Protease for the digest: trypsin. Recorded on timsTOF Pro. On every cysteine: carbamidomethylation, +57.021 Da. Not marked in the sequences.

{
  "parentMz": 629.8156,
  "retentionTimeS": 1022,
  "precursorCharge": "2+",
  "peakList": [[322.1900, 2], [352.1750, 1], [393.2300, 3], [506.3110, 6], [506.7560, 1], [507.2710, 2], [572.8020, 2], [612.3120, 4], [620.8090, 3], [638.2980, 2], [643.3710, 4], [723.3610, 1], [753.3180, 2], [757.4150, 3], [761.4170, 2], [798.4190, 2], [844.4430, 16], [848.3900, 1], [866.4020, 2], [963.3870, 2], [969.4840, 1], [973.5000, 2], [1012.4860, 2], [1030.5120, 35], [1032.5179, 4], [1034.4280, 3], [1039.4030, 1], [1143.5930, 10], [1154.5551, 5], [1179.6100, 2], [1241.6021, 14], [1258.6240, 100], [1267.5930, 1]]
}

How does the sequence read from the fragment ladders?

Converting the precursor at m/z 629.8156 (2+) to neutral mass gives 1257.617 Da.

The y ions, taken from the C-terminus, build up from water plus a proton (19.018):
y2 322.1900: +303.1722 = a gap (could be F + R, in either order)
y3 393.2300: +71.0400 = A
y4 506.3110: +113.0810 = L/I
y5 643.3710: +137.0600 = H
y6 757.4150: +114.0440 = N
y7 844.4430: +87.0280 = S
y8 973.5000: +129.0570 = E
y9 1030.5120: +57.0120 = G
y10 1143.5930: +113.0810 = L/I
Difference between MH+ and the last y ion: 115.03 = D

Start at 1.007 (a proton) and follow the b series from the N-terminus:
b 753.3180: +752.3107 = a stretch that the mass alone does not identify
b 866.4020: +113.0840 = L/I
The last b ion falls 374.21 short of MH+ minus water, which corresponds to a stretch that the mass alone does not identify

Result: DLGESNHLA[303.1722 Da], incomplete where a mass is shown. L = Leu or Ile.

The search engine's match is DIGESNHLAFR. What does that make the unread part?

303.1722 = FR (calculated 303.170)
Peptide mass: 1257.610 Da (calculated).

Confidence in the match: 99%
Matched peaks: y(2) (322.19), y(3) (393.23), y(4) (506.31), y(9)-H2O^2+ (506.76), precursor-H2O^2+ (620.81), y(5) (643.37), b(7) (753.32), y(6) (757.42), y(7) (844.44), b(8)-H2O (848.39), b(8) (866.40), y(8) (973.50), y(9)-H2O (1012.49), y(9) (1030.51), y(10) (1143.59), precursor (1258.62)